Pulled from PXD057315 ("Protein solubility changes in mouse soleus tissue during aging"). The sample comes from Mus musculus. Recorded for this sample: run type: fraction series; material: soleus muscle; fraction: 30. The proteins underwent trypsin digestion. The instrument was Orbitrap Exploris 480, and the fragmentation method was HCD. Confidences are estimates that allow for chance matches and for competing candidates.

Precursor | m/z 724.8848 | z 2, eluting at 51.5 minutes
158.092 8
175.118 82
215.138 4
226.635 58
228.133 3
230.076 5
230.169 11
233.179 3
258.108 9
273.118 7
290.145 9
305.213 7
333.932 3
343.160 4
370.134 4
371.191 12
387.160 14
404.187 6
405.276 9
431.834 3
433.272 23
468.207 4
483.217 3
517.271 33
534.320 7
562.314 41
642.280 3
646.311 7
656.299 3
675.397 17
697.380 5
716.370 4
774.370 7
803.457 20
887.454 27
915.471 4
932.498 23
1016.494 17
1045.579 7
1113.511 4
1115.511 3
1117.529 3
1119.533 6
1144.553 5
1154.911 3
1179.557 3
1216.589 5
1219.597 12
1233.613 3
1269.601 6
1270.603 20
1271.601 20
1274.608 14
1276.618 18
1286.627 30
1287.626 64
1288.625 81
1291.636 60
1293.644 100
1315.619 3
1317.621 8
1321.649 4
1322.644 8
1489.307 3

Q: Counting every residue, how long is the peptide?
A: The peptide has 9 residues.

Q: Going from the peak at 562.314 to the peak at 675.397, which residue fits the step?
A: Subtraction gives 113.083, which matches the residue mass of leucine or isoleucine (L/I) (113.084).

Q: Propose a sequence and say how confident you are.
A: {"[TMTpro]-QELQELNDR": "99%"}

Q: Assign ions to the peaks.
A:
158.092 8 y1-NH3+
175.118 82 y1+
215.138 4 unknown
226.635 58 unknown
228.133 3 unknown
230.076 5 unknown
230.169 11 unknown
233.179 3 unknown
258.108 9 unknown
273.118 7 y2-NH3+
290.145 9 y2+
305.213 7 cleaved tag
333.932 3 unknown
343.160 4 internal LND
370.134 4 unknown
371.191 12 internal ELQ
387.160 14 y3-NH3+
404.187 6 y3+
405.276 9 a1+
431.834 3 unknown
433.272 23 b1+
468.207 4 unknown
483.217 3 unknown
517.271 33 y4+
534.320 7 a2+
562.314 41 b2+
642.280 3 unknown
646.311 7 y5+
656.299 3 unknown
675.397 17 b3+
697.380 5 unknown
716.370 4 prec-NH3++
774.370 7 y6+
803.457 20 b4+
887.454 27 y7+
915.471 4 b5-NH3+
932.498 23 b5+
1016.494 17 y8+
1045.579 7 b6+
1113.511 4 unknown
1115.511 3 unknown
1117.529 3 unknown
1119.533 6 unknown
1144.553 5 unknown
1154.911 3 unknown
1179.557 3 unknown
1216.589 5 unknown
1219.597 12 unknown
1233.613 3 unknown
1269.601 6 unknown
1270.603 20 unknown
1271.601 20 unknown
1274.608 14 unknown
1276.618 18 unknown
1286.627 30 unknown
1287.626 64 unknown
1288.625 81 unknown
1291.636 60 unknown
1293.644 100 unknown
1315.619 3 unknown
1317.621 8 unknown
1321.649 4 unknown
1322.644 8 unknown
1489.307 3 unknown

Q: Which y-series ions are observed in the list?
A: y1, y2, y3, y4, y5, y6, y7 and y8.

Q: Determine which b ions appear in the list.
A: b1, b2, b3, b4, b5 and b6.

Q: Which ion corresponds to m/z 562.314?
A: Identity of m/z 562.314: b2+ - the first 2 residues (QE), charge 1+.